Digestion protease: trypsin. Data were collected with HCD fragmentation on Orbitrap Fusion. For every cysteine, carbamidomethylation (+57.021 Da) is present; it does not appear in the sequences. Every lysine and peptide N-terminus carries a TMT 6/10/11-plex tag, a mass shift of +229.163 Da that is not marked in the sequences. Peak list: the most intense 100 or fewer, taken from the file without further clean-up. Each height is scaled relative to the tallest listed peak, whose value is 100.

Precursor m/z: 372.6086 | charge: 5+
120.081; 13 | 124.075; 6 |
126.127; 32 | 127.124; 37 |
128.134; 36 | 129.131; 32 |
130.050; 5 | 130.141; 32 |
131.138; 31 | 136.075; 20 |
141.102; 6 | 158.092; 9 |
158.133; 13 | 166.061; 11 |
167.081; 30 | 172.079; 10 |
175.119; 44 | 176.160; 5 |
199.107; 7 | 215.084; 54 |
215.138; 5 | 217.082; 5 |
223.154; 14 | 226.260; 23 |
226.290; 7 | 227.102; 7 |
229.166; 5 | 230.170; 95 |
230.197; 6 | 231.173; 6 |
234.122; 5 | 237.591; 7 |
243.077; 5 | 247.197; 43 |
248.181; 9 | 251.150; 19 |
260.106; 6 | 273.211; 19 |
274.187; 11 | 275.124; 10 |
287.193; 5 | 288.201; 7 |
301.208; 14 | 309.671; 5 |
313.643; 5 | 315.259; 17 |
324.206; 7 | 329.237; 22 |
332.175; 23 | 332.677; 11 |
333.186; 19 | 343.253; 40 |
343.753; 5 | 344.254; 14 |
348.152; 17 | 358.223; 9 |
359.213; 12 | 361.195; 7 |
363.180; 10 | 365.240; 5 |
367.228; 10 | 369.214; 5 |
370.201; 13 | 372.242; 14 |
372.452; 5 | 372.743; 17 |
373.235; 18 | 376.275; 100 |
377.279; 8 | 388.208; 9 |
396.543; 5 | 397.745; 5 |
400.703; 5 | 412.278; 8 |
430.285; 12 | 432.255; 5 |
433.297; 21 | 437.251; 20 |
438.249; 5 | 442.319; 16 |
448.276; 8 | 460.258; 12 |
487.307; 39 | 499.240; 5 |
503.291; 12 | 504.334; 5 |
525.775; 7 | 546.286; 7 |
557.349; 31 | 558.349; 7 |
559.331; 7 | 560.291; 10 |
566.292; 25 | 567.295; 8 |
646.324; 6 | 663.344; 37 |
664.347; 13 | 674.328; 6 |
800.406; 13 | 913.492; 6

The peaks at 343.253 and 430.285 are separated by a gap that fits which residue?
Difference 87.032, in line with serine (S) (residue mass 87.032).

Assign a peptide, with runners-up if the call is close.
LSEIHHLHPEYVR
Estimated confidence: secure, 99%

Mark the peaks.
230.170 (tag ion) | 175.119 (y1) | 343.253 (b1) | 663.344 (y5) | 127.124 (tag reporter) | 128.134 (tag reporter) | 126.127 (tag reporter) | 130.141 (tag reporter) | 129.131 (tag reporter) | 131.138 (tag reporter) | 566.292 (y4) | 332.175 (y5++) | 136.075 (Y immonium) | 437.251 (y3) | 315.259 (a1) | 344.254 (b1 isotope) | 664.347 (y5 isotope) | 800.406 (y6) | 430.285 (b2) | 274.187 (y2) | 332.677 (y5++ isotope) | 158.092 (y1-NH3) | 388.208 (internal IHH) | 567.295 (y4 isotope) | 412.278 (b2-H2O) | 525.775 (y8++) | 559.331 (b3) | 646.324 (y5-NH3) | 231.173 (tag ion isotope) | 913.492 (y7) | 396.543 (y9+++) | 400.703 (y6++)

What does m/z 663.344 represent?
Peak m/z 663.344 -> y5: the last 5 residues (PEYVR), charge 1+.

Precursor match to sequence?
Using the theoretical m/z of 372.6083, one obtains an error of +0.7 ppm.